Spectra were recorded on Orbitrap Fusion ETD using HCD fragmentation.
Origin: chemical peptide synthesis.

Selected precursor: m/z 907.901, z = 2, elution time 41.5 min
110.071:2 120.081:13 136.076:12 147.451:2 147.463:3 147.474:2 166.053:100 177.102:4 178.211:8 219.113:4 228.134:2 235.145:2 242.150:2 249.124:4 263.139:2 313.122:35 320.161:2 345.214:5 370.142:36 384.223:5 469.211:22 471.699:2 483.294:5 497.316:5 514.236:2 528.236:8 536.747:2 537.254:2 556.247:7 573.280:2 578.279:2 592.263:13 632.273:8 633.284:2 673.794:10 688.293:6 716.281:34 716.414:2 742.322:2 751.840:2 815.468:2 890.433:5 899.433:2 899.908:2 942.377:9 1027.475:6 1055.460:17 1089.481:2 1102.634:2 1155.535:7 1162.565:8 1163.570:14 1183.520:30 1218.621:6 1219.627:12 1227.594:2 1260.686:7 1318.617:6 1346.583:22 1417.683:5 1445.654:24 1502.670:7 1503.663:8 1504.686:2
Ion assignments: 166.053 y1 +M[Oxidation]; 313.122 y2 +F; 370.142 y3 +G; 469.211 y4 +V; 632.273 y5 +Y; 219.113 b2 +AF; 556.247 b5 +AEH; 716.281 b6 +C[Carbamidomethyl]; 942.377 b8 +PE; 1055.460 b9 +L; 528.236 b9^2; 1183.520 b10 +Q; 592.263 b10^2; 1346.583 b11 +Y; 673.794 b11^2; 1445.654 b12 +V; 1502.670 b13 +G; 751.840 b13^2; 249.124 y2-CH4SO; 688.293 a6; 1027.475 a9; 1155.535 a10; 235.145 internal YV-CO; 242.150 internal LQ; 263.139 internal YV; 320.161 internal YVG; 110.071 immonium H; 120.081 immonium F; 136.076 immonium Y; 633.284 y5 M+1; 1503.663 b13 M+1; 1504.686 b13 M+2
Sequences that fit: {"AFAEHC[Carbamidomethyl]PELQYVGFM[Oxidation]": "firm, 99%"}
Elemental formula: C82H115N19O24S2
Explained intensity: 78%
Bonds covered: 10 of 14
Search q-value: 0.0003
Observed mass: 1813.787 Da
Specificity: one end was not made by the enzyme